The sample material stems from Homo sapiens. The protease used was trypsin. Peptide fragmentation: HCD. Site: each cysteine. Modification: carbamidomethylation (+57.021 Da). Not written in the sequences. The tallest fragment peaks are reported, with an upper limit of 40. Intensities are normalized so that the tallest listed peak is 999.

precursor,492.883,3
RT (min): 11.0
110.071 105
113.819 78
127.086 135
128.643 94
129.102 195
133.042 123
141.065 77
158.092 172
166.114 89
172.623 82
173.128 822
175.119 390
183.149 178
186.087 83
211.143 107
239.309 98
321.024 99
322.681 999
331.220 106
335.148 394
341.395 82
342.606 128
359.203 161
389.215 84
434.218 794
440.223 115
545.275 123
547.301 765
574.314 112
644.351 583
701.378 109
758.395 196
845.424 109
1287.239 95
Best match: NACNGDSGGPLVCR - 99%
Mods: only the fixed ones
Theoretical neutral mass: 1475.6245 Da
Share of listed intensity explained: 63%
Backbone bonds with an ion: 9 of 13
Protein match: Kallikrein-7 (KLK7, P49862)
Location: 199-212
Order taken from the database: N1-A2, C3-D6
Assignments:
110.071 105 = n/a
113.819 78 = n/a
127.086 135 = n/a
128.643 94 = n/a
129.102 195 = n/a
133.042 123 = immonium C(cam)
141.065 77 = n/a
158.092 172 = a2
166.114 89 = n/a
172.623 82 = n/a
173.128 822 = n/a
175.119 390 = y1
183.149 178 = PL-CO internal
186.087 83 = b2
211.143 107 = PL internal
239.309 98 = n/a
321.024 99 = n/a
322.681 999 = y5(2+)
331.220 106 = n/a
335.148 394 = y2
341.395 82 = n/a
342.606 128 = n/a
359.203 161 = n/a
389.215 84 = n/a
434.218 794 = y3
440.223 115 = n/a
545.275 123 = n/a
547.301 765 = y4
574.314 112 = n/a
644.351 583 = y5
701.378 109 = y6
758.395 196 = y7
845.424 109 = y8
1287.239 95 = n/a